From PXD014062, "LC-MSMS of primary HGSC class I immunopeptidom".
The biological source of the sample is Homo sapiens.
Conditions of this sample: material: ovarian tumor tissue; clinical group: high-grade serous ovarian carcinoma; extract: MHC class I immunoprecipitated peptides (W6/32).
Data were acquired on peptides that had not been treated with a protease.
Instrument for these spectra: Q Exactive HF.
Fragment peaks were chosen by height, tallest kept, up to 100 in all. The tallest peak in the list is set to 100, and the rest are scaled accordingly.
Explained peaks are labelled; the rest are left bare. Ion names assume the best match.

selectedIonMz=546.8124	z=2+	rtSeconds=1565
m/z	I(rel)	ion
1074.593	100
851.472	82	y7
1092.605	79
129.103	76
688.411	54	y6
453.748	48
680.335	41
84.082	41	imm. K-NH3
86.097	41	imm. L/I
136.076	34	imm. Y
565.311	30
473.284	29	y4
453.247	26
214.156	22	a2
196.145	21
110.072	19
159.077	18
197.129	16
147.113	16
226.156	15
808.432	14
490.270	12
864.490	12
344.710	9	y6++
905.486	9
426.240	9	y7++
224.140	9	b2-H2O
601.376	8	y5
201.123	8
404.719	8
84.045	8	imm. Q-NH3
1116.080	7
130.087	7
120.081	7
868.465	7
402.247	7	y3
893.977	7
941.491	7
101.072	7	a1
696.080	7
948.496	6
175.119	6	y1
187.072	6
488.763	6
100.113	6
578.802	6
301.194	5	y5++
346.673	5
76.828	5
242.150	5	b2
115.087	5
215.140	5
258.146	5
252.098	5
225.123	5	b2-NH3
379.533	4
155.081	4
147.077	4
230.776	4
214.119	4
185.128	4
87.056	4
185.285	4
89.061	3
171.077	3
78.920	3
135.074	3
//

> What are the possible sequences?
QLYSKAVQR, probability 99%

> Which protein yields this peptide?
WD and tetratricopeptide repeats protein 1 (WDTC1, Q8N5D0), residues 383 to 391.

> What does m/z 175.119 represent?
You are looking at y1 at m/z 175.119, which corresponds to the last residue (R), charge 1+.

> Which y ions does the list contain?
y1, y3, y4, y5, y6 and y7.

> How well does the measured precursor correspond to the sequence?
Computed m/z 546.8116, giving +1.4 ppm error.